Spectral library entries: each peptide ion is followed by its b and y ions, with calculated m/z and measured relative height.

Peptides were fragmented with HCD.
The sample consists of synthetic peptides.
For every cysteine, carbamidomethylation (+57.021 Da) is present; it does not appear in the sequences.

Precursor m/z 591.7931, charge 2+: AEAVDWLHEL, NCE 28
-----
m/z 132.102, intensità 0.016 "y1"
m/z 201.087, intensità 1.000 "b2"
m/z 261.145, intensità 0.008 "y2"
m/z 272.124, intensità 0.677 "b3"
m/z 371.193, intensità 0.096 "b4"
m/z 398.203, intensità 0.456 "y3"
m/z 406.701, intensità 0.014 "y6 2+"
m/z 456.235, intensità 0.029 "y7 2+"
m/z 486.219, intensità 0.039 "b5"
m/z 491.753, intensità 0.020 "y8 2+"
m/z 511.287, intensità 0.160 "y4"
m/z 526.246, intensità 0.009 "b9 2+"
m/z 556.275, intensità 0.010 "y9 2+"
m/z 672.299, intensità 0.015 "b6"
m/z 697.367, intensità 0.219 "y5"
m/z 812.394, intensità 0.882 "y6"
m/z 911.462, intensità 0.438 "y7"
m/z 922.442, intensità 0.014 "b8"
m/z 982.499, intensità 0.873 "y8"
m/z 1051.484, intensità 0.007 "b9"
m/z 1111.542, intensità 0.022 "y9"
-----

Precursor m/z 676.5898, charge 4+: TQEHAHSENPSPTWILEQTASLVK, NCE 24
-----
m/z 147.113, intensità 0.181 "y1"
m/z 230.114, intensità 0.023 "b2"
m/z 246.181, intensità 0.061 "y2"
m/z 359.156, intensità 0.011 "b3"
m/z 359.265, intensità 0.041 "y3"
m/z 373.724, intensità 0.026 "y7 2+"
m/z 438.245, intensità 0.043 "y8 2+"
m/z 446.297, intensità 0.162 "y4"
m/z 460.696, intensità 0.017 "b8 2+"
m/z 494.787, intensità 0.123 "y9 2+"
m/z 517.334, intensità 0.178 "y5"
m/z 517.718, intensità 0.064 "b9 2+"
m/z 534.903, intensità 0.131 "b14 3+"
m/z 551.329, intensità 0.040 "y10 2+"
m/z 566.244, intensità 0.019 "b10 2+"
m/z 572.597, intensità 0.128 "b15 3+"
m/z 609.760, intensità 0.212 "b11 2+"
m/z 610.292, intensità 0.049 "b16 3+"
m/z 618.382, intensità 0.248 "y6"
m/z 644.369, intensità 0.030 "y11 2+"
m/z 653.306, intensità 0.015 "b17 3+"
m/z 658.287, intensità 0.022 "b12 2+"
m/z 708.811, intensità 0.522 "b13 2+"
m/z 729.675, intensità 0.061 "b19 3+"
m/z 746.441, intensità 0.408 "y7"
m/z 801.850, intensità 1.000 "b14 2+"
m/z 858.392, intensità 0.693 "b15 2+"
m/z 875.483, intensità 0.576 "y8"
m/z 892.483, intensità 0.015 "y16 2+"
m/z 914.934, intensità 0.151 "b16 2+"
m/z 920.386, intensità 0.026 "b8"
m/z 979.456, intensità 0.058 "b17 2+"
m/z 988.567, intensità 0.475 "y9"
m/z 1034.429, intensità 0.051 "b9"
m/z 1043.485, intensità 0.015 "b18 2+"
m/z 1101.651, intensità 0.049 "y10"
m/z 1218.513, intensità 0.063 "b11"
m/z 1229.585, intensità 0.021 "b22 2+"
-----

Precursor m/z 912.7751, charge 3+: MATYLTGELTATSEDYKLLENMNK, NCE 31
-----
m/z 147.113, intensità 0.188 "y1"
m/z 203.085, intensità 0.815 "b2"
m/z 261.156, intensità 0.524 "y2"
m/z 304.133, intensità 1.000 "b3"
m/z 318.145, intensità 0.416 "y5 2+"
m/z 392.196, intensità 0.304 "y3"
m/z 467.196, intensità 0.123 "b4"
m/z 495.276, intensità 0.117 "y8 2+"
m/z 506.239, intensità 0.546 "y4"
m/z 580.280, intensità 0.136 "b5"
m/z 635.282, intensità 0.462 "y5"
m/z 681.328, intensità 0.055 "b6"
m/z 742.359, intensità 0.122 "y12 2+"
m/z 748.366, intensità 0.554 "y6"
m/z 792.882, intensità 0.161 "y13 2+"
m/z 828.401, intensità 0.184 "y14 2+"
m/z 861.450, intensità 0.508 "y7"
m/z 878.925, intensità 0.439 "y15 2+"
m/z 935.467, intensità 0.217 "y16 2+"
m/z 989.545, intensità 0.776 "y8"
m/z 999.988, intensità 0.077 "y17 2+"
m/z 1028.499, intensità 0.507 "y18 2+"
m/z 1079.023, intensità 0.551 "y19 2+"
m/z 1135.565, intensità 0.263 "y20 2+"
m/z 1152.608, intensità 0.368 "y9"
m/z 1267.620, intensità 0.256 "y22 2+"
m/z 1267.635, intensità 0.256 "y10"
m/z 1396.678, intensità 0.153 "y11"
m/z 1483.710, intensità 0.411 "y12"
m/z 1584.757, intensità 0.375 "y13"
m/z 1655.795, intensità 0.319 "y14"
m/z 1756.842, intensità 0.207 "y15"
-----

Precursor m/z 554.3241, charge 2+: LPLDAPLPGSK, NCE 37
-----
m/z 147.113, intensità 0.031 "y1"
m/z 211.144, intensità 0.266 "b2"
m/z 234.145, intensità 0.057 "y2"
m/z 291.166, intensità 0.052 "y3"
m/z 299.682, intensità 0.007 "y6 2+"
m/z 324.228, intensità 0.013 "b3"
m/z 388.219, intensità 1.000 "y4"
m/z 439.255, intensità 0.034 "b4"
m/z 497.782, intensità 0.117 "y10 2+"
m/z 501.303, intensità 0.040 "y5"
m/z 510.292, intensità 0.036 "b5"
m/z 598.356, intensità 0.305 "y6"
m/z 607.345, intensità 0.043 "b6"
m/z 669.393, intensità 0.217 "y7"
m/z 720.429, intensità 0.009 "b7"
m/z 784.420, intensità 0.363 "y8"
m/z 897.504, intensità 0.231 "y9"
m/z 994.557, intensità 0.049 "y10"
-----

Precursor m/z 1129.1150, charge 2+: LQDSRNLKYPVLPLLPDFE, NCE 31
-----
m/z 148.060, intensità 0.011 "y1"
m/z 242.150, intensità 0.049 "b2"
m/z 295.129, intensità 0.195 "y2"
m/z 410.156, intensità 0.019 "y3"
m/z 507.209, intensità 1.000 "y4"
m/z 600.310, intensità 0.046 "b5"
m/z 608.328, intensità 0.037 "b10 2+"
m/z 620.293, intensità 0.211 "y5"
m/z 657.862, intensità 0.030 "b11 2+"
m/z 714.404, intensità 0.174 "b12 2+"
m/z 762.930, intensità 0.063 "b13 2+"
m/z 819.472, intensità 0.284 "b14 2+"
m/z 827.437, intensità 0.097 "b7"
m/z 830.429, intensità 0.380 "y7"
m/z 876.014, intensità 0.299 "b15 2+"
m/z 943.513, intensità 0.075 "y8"
m/z 951.030, intensità 0.056 "y16 2+"
m/z 955.532, intensità 0.185 "b8"
m/z 982.054, intensità 0.118 "b17 2+"
m/z 1055.588, intensità 0.025 "b18 2+"
m/z 1118.595, intensità 0.305 "b9"
m/z 1139.635, intensità 0.077 "y10"
m/z 1302.698, intensità 0.024 "y11"
m/z 1314.716, intensità 0.134 "b11"
m/z 1427.801, intensità 0.508 "b12"
m/z 1637.937, intensità 0.065 "b14"
m/z 1751.021, intensità 0.278 "b15"
-----

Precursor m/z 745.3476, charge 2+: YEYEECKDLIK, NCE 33
-----
m/z 147.113, intensità 0.419 "y1"
m/z 260.197, intensità 0.155 "y2"
m/z 293.113, intensità 1.000 "b2"
m/z 373.281, intensità 0.122 "y3"
m/z 388.720, intensità 0.010 "y6 2+"
m/z 453.242, intensità 0.023 "y7 2+"
m/z 456.177, intensità 0.098 "b3"
m/z 488.308, intensità 0.123 "y4"
m/z 517.763, intensità 0.063 "y8 2+"
m/z 559.211, intensità 0.049 "b8 2+"
m/z 585.219, intensità 0.048 "b4"
m/z 599.295, intensità 0.506 "y9 2+"
m/z 615.753, intensità 0.006 "b9 2+"
m/z 616.403, intensità 0.081 "y5"
m/z 663.816, intensità 0.146 "y10 2+"
m/z 714.262, intensità 0.024 "b5"
m/z 776.433, intensità 0.195 "y6"
m/z 874.292, intensità 0.015 "b6"
m/z 905.476, intensità 0.311 "y7"
m/z 1002.387, intensità 0.015 "b7"
m/z 1034.519, intensità 0.274 "y8"
m/z 1117.414, intensità 0.166 "b8"
m/z 1197.582, intensità 0.452 "y9"
m/z 1230.498, intensità 0.135 "b9"
m/z 1326.625, intensità 0.068 "y10"
m/z 1343.582, intensità 0.044 "b10"
-----

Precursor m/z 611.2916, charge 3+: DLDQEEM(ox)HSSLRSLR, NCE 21
-----
m/z 175.119, intensità 0.017 "y1"
m/z 229.118, intensità 0.277 "b2"
m/z 344.145, intensità 0.132 "b3"
m/z 366.230, intensità 0.012 "y6 2+"
m/z 409.746, intensità 0.084 "y7 2+"
m/z 472.204, intensità 0.053 "b4"
m/z 478.275, intensità 0.087 "y8 2+"
m/z 551.793, intensità 0.085 "y9 2+"
m/z 601.246, intensità 0.075 "b5"
m/z 616.314, intensità 0.368 "y10 2+"
m/z 680.836, intensità 0.429 "y11 2+"
m/z 744.865, intensità 0.349 "y12 2+"
m/z 802.378, intensità 1.000 "y13 2+"
-----

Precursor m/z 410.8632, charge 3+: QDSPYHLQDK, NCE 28
-----
m/z 147.113, intensità 0.179 "y1"
m/z 244.093, intensità 0.051 "b2"
m/z 252.145, intensità 0.013 "y4 2+"
m/z 262.140, intensità 0.148 "y2"
m/z 320.674, intensità 0.229 "y5 2+"
m/z 331.125, intensità 0.012 "b3"
m/z 390.198, intensità 0.112 "y3"
m/z 402.206, intensità 0.348 "y6 2+"
m/z 421.196, intensità 0.015 "b7 2+"
m/z 428.178, intensità 0.004 "b4"
m/z 450.732, intensità 1.000 "y7 2+"
m/z 485.225, intensità 0.031 "b8 2+"
m/z 494.248, intensità 0.515 "y8 2+"
m/z 503.282, intensità 0.355 "y4"
m/z 542.738, intensità 0.106 "b9 2+"
m/z 551.762, intensità 0.113 "y9 2+"
m/z 591.241, intensità 0.003 "b5"
m/z 640.341, intensità 0.375 "y5"
m/z 803.405, intensità 0.154 "y6"
m/z 841.384, intensità 0.038 "b7"
m/z 900.457, intensità 0.050 "y7"
-----